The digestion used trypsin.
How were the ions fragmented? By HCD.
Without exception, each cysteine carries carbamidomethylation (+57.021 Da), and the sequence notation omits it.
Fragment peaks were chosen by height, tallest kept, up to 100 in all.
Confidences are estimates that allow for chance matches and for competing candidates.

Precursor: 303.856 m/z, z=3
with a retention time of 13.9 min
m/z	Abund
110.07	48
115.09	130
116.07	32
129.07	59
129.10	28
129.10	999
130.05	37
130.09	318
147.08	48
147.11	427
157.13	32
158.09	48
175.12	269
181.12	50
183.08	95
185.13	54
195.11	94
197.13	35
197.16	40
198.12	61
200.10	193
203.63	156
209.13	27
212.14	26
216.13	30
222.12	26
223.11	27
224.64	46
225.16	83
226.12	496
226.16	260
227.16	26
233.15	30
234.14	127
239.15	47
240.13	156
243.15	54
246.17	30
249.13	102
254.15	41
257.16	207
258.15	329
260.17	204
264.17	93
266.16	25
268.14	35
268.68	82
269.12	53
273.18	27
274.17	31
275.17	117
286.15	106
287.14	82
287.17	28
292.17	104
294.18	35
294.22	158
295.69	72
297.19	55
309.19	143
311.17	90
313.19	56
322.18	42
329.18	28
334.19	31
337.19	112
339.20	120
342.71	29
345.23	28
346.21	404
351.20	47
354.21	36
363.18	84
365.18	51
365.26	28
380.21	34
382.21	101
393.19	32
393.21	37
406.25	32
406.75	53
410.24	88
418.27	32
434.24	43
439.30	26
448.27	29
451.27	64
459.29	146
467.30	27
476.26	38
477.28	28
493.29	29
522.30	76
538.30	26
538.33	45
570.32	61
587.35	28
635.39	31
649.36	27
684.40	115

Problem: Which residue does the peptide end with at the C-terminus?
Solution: It is lysine (K).

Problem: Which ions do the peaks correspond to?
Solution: y1 = 147.11, y2 = 275.17, y3 = 346.21, y4 = 459.29, y5 = 587.35, y5++ = 294.18, y6 = 684.40, y6++ = 342.71, y7++ = 406.75, b2 = 226.16, b4 = 451.27, b6 = 635.39, y1-H2O = 129.10, y1-NH3 = 130.09, y2-H2O = 257.16, y2-NH3 = 258.15, y3-NH3 = 329.18, y5-NH3 = 570.32, y6-NH3++ = 334.19, b2-NH3 = 209.13, b4-NH3 = 434.24, b5-NH3++ = 274.17, b6-H2O++ = 309.19, internal QLA = 313.19, internal PQL = 339.20, internal KPQ = 354.21, internal PQLA = 410.24, internal KPQL = 467.30, internal PQLAQ = 538.30

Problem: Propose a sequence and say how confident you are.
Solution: {"PKPQLAQK": "very high"}

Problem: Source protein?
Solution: Synapsin-1 (SYN1, P17600), residues 632 to 639.